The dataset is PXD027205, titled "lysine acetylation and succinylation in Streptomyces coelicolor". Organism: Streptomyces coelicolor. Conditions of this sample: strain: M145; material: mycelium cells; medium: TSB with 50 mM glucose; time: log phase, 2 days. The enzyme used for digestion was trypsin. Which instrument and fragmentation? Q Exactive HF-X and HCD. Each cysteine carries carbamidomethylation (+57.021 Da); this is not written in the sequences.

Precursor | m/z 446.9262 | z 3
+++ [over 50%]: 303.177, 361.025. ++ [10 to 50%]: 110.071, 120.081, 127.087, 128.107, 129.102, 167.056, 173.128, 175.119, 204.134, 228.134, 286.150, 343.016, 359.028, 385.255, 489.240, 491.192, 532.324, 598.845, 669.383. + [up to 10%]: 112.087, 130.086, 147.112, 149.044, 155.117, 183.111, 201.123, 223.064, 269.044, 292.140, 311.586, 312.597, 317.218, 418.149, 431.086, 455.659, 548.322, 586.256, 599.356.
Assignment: VTGLQK(carb)HFPIR
How sure: tentative, 50%
Not ruled out: (carb)-VTGLQKHFPIR (doubtful, 35%)
The peaks do not settle the modification site.
Protein: Oligopeptide ABC transporter ATP-binding protein (SCO5480, O86575)
Position in protein: 42-52
Observed mass: 1337.757 Da
Peaks accounted for (top candidate): 110.071 imm. H | 112.087 imm. R-NH3 | 120.081 imm. F | 173.128 a2 | 175.119 y1 | 183.111 b2-H2O | 201.123 b2 | 385.255 y3 | 532.324 y4 | 669.383 y5